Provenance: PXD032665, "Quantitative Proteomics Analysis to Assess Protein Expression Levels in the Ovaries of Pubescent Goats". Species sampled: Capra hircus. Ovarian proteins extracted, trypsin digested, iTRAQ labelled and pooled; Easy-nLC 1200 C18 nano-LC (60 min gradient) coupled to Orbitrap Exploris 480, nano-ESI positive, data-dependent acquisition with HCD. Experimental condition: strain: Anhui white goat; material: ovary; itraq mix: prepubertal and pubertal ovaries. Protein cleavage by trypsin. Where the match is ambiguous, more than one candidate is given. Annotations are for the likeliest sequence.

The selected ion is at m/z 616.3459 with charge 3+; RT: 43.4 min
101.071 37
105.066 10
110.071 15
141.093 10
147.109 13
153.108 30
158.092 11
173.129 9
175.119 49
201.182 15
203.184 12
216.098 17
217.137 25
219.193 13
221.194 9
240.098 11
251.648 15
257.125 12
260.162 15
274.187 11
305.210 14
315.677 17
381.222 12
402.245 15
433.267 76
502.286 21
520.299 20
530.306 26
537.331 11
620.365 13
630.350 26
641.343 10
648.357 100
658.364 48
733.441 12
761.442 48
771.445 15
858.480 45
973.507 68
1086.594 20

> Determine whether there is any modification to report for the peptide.
Yes, the peptide bears an iTRAQ 8-plex tag on the N-terminus.

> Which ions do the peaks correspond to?
101.071: imm(Q)
158.092: y1-NH3
175.119: y1
216.098: internal SQ
257.125: internal QQ
274.187: y2
305.210: cleaved tag
402.245: y3
433.267: b1
502.286: b2-H2O
520.299: b2
530.306: y4
620.365: a3
630.350: b3-H2O
641.343: y5-NH3
648.357: b3
658.364: y5
761.442: b4
771.445: y6
858.480: y7
973.507: y8
1086.594: y9

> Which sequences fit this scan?
[iTRAQ8plex]-QSQLIDSLQQQVR
Assignment confidence: confident, 99%

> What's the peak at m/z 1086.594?
Ion: y9. m/z: 1086.594. Corresponds to the last 9 residues (IDSLQQQVR), charge 1+.

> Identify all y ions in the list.
y1, y2, y3, y4, y5, y6, y7, y8 and y9.

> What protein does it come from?
Uveal autoantigen with coiled-coil domains and ankyrin repeats (A0A8C2RDC9), residues 1353 to 1365; it is shared, with other genes numbering 6.

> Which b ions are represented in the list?
b1, b2, b3 and b4.